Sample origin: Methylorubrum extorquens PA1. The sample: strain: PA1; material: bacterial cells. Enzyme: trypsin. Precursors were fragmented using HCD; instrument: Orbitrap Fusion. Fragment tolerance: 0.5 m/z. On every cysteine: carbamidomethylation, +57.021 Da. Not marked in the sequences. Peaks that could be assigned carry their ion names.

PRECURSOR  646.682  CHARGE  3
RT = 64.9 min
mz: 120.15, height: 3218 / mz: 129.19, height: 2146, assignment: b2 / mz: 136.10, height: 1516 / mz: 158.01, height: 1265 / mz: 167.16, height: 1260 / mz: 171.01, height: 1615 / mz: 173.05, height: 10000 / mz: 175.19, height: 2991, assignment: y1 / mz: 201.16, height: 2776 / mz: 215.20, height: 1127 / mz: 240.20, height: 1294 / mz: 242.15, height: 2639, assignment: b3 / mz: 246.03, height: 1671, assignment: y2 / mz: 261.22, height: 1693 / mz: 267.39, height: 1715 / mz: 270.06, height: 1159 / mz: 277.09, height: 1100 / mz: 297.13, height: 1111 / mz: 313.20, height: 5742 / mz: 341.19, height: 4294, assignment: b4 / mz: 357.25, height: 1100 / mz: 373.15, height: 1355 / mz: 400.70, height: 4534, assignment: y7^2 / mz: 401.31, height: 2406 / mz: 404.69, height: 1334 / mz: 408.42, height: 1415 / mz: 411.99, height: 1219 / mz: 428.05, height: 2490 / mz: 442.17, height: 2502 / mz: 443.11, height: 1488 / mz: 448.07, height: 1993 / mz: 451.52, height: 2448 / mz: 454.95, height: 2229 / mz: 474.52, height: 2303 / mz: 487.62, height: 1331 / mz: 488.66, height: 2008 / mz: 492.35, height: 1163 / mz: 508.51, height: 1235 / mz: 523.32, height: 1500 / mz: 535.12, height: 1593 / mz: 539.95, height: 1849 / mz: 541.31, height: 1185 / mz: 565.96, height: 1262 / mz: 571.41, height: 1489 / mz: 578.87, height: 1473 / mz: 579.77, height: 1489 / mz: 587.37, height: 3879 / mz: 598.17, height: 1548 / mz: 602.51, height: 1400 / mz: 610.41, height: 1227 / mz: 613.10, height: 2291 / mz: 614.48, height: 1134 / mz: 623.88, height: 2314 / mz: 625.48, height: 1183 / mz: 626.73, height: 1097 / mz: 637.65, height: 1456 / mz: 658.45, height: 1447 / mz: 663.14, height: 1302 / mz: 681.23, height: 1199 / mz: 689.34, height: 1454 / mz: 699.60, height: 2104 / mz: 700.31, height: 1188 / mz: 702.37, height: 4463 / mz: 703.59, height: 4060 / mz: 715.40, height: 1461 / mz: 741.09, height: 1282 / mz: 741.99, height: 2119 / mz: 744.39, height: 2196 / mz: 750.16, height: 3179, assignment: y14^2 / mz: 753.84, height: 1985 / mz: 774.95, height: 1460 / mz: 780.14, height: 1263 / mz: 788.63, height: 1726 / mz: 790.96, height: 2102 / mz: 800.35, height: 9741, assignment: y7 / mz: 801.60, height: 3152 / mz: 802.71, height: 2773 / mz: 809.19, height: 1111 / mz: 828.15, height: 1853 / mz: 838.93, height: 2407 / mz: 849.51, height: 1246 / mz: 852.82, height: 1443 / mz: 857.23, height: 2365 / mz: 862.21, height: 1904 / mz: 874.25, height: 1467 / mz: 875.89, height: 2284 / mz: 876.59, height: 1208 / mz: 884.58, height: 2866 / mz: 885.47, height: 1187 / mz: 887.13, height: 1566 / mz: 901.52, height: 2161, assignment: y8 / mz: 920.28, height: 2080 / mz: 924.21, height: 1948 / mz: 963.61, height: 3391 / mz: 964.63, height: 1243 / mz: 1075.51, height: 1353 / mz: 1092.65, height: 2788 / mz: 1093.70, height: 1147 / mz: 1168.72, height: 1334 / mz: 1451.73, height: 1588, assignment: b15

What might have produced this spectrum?
AGLVVPSQDGLTPSEQLAR, 0.99